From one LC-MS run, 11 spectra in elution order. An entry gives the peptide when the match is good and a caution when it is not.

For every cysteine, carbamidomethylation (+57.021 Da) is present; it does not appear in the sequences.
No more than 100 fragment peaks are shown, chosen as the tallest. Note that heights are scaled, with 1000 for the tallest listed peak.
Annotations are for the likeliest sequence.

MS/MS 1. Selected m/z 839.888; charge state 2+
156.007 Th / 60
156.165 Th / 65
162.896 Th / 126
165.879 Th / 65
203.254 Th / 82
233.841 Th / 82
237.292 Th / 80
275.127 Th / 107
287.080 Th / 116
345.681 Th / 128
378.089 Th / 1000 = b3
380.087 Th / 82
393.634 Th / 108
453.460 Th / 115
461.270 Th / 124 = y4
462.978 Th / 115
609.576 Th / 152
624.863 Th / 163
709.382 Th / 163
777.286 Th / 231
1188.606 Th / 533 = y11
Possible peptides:
  CGCLPVSGSYHGEKK - 0.60
  another sequence or form - 0.40

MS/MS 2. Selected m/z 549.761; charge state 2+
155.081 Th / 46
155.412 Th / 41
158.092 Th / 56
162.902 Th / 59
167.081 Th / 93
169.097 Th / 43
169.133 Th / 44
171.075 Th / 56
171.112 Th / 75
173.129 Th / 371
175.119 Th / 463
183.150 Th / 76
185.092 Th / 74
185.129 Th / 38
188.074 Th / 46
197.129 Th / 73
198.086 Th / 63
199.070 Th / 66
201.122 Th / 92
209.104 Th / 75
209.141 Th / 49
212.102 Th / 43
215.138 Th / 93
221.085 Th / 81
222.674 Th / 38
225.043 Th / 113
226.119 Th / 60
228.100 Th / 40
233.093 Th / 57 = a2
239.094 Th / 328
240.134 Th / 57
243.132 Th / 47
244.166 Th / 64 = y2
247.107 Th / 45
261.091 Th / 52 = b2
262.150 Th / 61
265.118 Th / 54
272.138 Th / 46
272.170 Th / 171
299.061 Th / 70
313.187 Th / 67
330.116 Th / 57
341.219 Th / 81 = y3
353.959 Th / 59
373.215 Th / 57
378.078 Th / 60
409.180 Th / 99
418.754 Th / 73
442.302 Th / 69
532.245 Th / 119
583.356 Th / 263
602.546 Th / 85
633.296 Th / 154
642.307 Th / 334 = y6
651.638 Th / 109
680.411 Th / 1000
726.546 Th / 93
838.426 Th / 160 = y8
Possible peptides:
  MEPVDEGPPK - 0.60
  another sequence or form - 0.40

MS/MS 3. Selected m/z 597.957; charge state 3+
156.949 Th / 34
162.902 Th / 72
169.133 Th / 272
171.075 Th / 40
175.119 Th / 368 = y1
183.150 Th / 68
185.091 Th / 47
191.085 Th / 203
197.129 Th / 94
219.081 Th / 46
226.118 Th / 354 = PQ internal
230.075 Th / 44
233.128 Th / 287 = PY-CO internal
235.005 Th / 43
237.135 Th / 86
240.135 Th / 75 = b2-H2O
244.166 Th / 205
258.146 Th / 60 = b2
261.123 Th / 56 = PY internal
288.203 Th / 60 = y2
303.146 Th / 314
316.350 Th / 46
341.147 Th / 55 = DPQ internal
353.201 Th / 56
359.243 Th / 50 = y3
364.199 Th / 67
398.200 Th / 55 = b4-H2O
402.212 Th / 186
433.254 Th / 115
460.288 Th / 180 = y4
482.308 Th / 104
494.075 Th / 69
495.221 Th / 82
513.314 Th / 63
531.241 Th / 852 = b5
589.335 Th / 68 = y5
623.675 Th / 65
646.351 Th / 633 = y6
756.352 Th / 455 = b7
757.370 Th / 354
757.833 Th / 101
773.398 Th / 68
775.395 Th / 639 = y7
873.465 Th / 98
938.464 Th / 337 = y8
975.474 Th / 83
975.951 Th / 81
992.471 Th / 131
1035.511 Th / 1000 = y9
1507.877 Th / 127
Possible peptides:
  KEASDPQPYEGETALR selected as M+1 - 0.99
Modified residues: none
Backbone bonds with an ion: 11 of 15

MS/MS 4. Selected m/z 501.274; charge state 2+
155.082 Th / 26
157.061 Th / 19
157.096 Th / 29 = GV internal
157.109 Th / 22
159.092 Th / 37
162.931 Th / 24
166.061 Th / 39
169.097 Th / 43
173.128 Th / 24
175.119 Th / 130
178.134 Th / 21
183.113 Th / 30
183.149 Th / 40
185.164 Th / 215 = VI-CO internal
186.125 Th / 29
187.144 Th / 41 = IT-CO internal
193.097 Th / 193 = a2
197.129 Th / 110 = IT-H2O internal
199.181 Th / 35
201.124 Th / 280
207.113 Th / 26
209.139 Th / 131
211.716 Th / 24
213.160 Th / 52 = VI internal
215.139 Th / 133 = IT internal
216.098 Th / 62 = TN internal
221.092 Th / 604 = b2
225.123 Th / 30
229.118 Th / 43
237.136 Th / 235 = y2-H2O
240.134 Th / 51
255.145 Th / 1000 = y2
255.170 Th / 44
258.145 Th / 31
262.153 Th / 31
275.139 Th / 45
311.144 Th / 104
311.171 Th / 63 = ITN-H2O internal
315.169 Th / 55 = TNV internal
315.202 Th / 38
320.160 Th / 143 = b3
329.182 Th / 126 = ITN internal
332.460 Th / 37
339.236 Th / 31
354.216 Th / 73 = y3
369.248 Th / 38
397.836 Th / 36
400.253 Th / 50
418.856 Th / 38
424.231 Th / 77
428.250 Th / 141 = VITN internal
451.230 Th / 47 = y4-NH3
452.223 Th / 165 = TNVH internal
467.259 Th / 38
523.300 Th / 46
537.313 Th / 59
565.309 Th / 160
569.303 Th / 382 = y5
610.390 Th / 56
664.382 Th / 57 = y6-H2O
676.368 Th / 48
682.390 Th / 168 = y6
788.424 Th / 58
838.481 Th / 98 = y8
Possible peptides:
  YGVITNVHV - 0.99
Modified residues: none
Backbone bonds with an ion: 6 of 8

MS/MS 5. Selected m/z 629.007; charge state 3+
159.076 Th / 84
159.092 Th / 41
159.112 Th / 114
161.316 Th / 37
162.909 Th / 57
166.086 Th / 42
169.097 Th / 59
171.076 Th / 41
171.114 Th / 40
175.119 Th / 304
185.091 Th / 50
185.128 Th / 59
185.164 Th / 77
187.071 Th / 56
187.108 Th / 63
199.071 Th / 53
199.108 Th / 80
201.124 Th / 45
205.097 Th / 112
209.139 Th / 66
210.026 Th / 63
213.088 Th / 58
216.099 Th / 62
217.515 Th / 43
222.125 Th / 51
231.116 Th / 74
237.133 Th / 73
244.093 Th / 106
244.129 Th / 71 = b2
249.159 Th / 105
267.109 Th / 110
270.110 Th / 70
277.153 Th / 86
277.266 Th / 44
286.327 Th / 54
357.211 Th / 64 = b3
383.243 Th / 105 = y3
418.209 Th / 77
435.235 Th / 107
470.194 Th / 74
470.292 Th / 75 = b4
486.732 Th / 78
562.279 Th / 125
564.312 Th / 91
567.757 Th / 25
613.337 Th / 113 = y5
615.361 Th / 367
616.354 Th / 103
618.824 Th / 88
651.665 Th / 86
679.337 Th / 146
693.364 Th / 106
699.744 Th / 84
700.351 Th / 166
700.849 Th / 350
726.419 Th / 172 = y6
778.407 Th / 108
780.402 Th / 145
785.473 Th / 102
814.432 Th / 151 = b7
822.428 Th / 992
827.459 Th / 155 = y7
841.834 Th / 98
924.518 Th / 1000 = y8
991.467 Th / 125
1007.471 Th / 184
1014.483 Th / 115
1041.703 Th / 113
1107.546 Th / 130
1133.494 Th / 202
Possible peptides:
  KDLLTNEFPTLTEHVK - 0.99
Modified residues: none
Backbone bonds with an ion: 9 of 15

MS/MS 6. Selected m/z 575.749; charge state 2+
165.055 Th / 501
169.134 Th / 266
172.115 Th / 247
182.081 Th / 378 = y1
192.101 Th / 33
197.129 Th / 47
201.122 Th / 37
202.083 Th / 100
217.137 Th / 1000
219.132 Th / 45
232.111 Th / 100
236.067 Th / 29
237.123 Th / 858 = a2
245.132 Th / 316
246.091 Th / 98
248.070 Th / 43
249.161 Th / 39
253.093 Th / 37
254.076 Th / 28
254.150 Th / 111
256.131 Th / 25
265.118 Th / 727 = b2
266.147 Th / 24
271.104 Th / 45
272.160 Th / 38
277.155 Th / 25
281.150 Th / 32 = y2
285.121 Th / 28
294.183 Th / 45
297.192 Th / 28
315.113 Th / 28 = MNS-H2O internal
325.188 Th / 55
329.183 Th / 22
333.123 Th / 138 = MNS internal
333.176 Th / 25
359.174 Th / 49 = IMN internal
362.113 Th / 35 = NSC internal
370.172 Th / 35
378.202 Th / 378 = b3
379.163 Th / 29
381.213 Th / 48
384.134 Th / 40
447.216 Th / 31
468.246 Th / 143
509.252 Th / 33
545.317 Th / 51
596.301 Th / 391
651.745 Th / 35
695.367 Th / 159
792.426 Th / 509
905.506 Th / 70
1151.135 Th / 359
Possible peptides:
  TYIMNSCVY - 0.98
Modified residues: only the fixed ones
Backbone bonds with an ion: 4 of 8

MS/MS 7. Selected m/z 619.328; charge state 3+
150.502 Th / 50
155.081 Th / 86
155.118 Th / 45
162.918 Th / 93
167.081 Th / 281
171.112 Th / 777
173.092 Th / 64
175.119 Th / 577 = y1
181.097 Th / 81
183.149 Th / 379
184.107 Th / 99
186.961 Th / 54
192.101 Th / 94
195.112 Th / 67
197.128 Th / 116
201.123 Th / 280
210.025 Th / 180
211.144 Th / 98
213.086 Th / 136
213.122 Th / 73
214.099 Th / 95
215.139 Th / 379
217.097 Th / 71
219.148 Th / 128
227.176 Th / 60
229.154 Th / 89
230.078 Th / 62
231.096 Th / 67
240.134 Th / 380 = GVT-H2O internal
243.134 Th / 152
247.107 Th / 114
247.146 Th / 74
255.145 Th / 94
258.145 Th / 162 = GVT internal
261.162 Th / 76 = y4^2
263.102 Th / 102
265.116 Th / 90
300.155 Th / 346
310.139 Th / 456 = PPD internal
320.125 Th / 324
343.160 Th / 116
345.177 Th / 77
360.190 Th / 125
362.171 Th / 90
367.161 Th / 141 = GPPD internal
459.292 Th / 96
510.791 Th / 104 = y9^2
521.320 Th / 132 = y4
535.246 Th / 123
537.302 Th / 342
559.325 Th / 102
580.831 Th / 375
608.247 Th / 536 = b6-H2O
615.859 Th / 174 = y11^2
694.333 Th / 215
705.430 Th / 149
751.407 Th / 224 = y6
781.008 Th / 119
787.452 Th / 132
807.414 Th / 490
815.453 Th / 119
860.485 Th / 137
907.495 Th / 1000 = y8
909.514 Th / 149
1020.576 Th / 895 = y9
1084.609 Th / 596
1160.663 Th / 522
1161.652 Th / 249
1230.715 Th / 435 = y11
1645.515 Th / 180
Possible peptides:
  QMGPPDPILGVTEAFKR - 0.90
Modified residues: none
Backbone bonds with an ion: 6 of 16

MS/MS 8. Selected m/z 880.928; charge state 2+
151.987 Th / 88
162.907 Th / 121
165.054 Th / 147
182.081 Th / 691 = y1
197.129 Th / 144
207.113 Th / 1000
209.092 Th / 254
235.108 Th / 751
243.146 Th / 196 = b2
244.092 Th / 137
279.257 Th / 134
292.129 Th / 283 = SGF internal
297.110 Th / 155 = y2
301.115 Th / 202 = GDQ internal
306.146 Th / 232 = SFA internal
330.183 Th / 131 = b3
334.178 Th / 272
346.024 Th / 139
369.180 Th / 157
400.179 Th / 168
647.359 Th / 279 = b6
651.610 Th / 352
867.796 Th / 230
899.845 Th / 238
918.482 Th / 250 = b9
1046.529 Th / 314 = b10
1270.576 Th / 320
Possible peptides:
  NKSGFLVGDQISFADY - 0.90
Modified residues: none
Backbone bonds with an ion: 7 of 15

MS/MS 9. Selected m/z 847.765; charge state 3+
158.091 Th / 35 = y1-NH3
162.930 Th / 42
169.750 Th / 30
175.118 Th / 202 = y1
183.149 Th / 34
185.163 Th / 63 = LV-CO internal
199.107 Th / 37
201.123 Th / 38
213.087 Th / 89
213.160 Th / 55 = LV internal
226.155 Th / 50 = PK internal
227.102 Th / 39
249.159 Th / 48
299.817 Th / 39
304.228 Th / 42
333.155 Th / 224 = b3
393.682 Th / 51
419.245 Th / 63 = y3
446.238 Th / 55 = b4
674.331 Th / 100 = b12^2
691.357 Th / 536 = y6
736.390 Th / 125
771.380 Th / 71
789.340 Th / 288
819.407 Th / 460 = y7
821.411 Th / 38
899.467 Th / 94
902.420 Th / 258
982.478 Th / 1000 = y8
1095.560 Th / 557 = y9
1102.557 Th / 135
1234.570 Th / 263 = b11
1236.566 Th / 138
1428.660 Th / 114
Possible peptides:
  FGQLPKFEDGDLVLYQSNAMLR - 0.90
Modified residues: none
Backbone bonds with an ion: 10 of 21

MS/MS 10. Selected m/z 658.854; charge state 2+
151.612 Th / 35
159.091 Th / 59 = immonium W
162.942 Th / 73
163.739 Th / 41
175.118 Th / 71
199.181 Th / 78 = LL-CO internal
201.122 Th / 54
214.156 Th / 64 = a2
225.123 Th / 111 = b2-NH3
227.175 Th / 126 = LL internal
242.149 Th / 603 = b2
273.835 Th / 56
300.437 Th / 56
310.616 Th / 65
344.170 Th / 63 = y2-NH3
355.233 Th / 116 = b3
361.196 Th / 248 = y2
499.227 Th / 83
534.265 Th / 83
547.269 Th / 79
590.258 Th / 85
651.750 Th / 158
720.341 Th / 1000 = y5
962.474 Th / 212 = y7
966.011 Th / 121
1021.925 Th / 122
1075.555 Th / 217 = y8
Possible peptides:
  LQLLEPFDRW - 0.85
  another sequence or form - 0.15
Modified residues: none
Backbone bonds with an ion: 4 of 9

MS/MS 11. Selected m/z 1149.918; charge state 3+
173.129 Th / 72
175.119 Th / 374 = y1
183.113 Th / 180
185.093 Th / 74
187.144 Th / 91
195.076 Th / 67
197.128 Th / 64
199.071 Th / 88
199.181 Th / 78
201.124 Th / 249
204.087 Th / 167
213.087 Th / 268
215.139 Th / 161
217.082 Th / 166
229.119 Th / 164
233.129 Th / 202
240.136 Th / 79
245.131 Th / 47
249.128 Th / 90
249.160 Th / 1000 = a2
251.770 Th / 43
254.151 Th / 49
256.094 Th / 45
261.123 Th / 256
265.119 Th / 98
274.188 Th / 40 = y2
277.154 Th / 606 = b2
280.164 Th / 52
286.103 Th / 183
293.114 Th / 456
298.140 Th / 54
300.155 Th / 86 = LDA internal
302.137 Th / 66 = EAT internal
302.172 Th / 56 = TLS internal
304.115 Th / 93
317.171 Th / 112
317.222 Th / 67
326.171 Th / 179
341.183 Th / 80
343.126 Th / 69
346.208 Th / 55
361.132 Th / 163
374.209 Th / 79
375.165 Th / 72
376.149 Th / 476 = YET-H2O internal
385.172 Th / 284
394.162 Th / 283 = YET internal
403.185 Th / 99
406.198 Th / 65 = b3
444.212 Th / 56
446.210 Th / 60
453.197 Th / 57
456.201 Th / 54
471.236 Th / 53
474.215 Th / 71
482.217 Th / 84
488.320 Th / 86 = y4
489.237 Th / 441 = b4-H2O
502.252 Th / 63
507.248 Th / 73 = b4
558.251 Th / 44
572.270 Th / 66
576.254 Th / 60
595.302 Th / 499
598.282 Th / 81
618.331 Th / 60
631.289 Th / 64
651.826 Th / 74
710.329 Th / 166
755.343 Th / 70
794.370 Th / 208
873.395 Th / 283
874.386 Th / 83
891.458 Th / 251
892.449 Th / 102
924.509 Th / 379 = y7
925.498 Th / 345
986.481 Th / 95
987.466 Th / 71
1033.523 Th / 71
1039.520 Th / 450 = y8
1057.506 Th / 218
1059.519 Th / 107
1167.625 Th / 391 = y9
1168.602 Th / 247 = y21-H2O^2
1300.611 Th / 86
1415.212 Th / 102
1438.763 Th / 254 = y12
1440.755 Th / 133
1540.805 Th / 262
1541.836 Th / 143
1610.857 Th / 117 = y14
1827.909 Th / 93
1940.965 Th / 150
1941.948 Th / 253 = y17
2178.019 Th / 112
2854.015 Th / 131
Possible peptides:
  IYETLSGTDILDAIDSEATGTLKDCYITLVR selected as M+1 - 0.90
Modified residues: only the fixed ones
Backbone bonds with an ion: 12 of 30

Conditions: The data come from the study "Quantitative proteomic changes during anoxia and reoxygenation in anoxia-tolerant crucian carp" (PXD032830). The study asks how the proteome of the anoxia-tolerant crucian carp responds to anoxia and reoxygenation. Brain, heart and liver from fish kept in normoxia, five days of anoxia, or five days of anoxia plus one day of reoxygenation (six fish per group) were analysed by label-free proteomics. Recorded for this sample: organism: Carassius carassius. For digestion, trypsin was used. Measurements were performed with Q Exactive as the instrument.